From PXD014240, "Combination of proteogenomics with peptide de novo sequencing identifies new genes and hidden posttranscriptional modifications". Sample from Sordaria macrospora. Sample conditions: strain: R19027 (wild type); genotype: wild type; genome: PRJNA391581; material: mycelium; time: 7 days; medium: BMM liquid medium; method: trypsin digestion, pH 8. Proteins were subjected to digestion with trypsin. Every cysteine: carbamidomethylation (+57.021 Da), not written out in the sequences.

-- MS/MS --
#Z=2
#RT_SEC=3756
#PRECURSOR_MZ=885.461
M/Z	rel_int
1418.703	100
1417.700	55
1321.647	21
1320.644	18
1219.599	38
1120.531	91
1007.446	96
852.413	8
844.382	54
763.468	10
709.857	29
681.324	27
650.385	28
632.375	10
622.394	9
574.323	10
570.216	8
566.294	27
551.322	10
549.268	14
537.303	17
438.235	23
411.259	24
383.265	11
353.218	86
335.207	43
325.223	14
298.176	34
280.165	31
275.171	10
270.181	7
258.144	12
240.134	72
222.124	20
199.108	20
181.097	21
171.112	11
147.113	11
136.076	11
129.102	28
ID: (pyro)-QKIPTVLYYDQYQK (secure, 99%)
Mods: cyclisation to pyroglutamate on the N-terminus
Chemical formula: C84H124N18O24
Protein match: Uncharacterized protein (SMACR_01267, A0A8S9A063)
Location: 225-238
Species: Sordaria macrospora
Measured neutral mass: 1768.907 Da
Residues whose order the peaks leave open: Q1-K2
Explained peaks:
y1: 147.113
y2: 275.171
y3: 438.235
y4: 566.294
y5: 681.324
y6: 844.382
y7: 1007.446
y8: 1120.531
y9: 1219.599
y10: 1320.644
y11: 1417.700
b2: 240.134
b3: 353.218
b5: 551.322
b6: 650.385
b7: 763.468
y1-H2O: 129.102
y2-NH3: 258.144
y4-NH3: 549.268
b2-H2O: 222.124
b3-H2O: 335.207
b6-H2O: 632.375
a3: 325.223
a6: 622.394
internal-PT-CO: 171.112
internal-PT-H2O: 181.097
internal-PT: 199.108
internal-PTV-H2O: 280.165
internal-PTV: 298.176
internal-IPTV: 411.259
internal-YYDQ: 570.216
internal-PTVLY: 574.323
imm Y: 136.076
y10 iso1: 1321.647